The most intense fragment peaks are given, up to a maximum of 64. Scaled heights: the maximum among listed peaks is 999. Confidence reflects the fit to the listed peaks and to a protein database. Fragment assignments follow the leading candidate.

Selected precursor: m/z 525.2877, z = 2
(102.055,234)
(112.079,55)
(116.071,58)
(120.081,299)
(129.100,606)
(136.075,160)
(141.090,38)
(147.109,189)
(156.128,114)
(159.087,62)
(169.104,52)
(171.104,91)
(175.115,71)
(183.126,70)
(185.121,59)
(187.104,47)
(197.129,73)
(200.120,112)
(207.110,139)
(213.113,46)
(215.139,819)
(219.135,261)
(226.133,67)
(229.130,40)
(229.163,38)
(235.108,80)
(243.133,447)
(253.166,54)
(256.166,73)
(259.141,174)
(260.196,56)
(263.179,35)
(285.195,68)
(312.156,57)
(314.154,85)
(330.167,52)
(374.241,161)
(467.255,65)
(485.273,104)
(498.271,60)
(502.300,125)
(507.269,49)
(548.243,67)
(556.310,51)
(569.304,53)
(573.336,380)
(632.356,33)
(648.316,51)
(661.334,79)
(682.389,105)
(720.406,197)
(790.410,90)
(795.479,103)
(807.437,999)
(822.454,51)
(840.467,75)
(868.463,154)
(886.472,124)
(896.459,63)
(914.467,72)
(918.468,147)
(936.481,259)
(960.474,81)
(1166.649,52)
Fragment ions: 260.196 y2, 374.241 y3, 502.300 y4, 573.336 y5, 720.406 y6, 807.437 y7, 936.481 y8, 243.133 b2, 330.167 b3, 485.273 y4-NH3, 556.310 y5-NH3, 790.410 y7-NH3, 918.468 y8-H2O, 312.156 b3-H2O, 215.139 a2, 235.108 internal-SF, 102.055 E immonium, 120.081 F immonium
Sequence: LESFAQNLK (prob. 90%)
PTMs: none; Calculated mass: 1048.5553 Da; Share of listed intensity explained: 52%; Backbone bonds with an ion: 7 of 8; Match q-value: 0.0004; Precursor neutral mass: 1048.561 Da

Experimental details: The sample was digested using trypsin.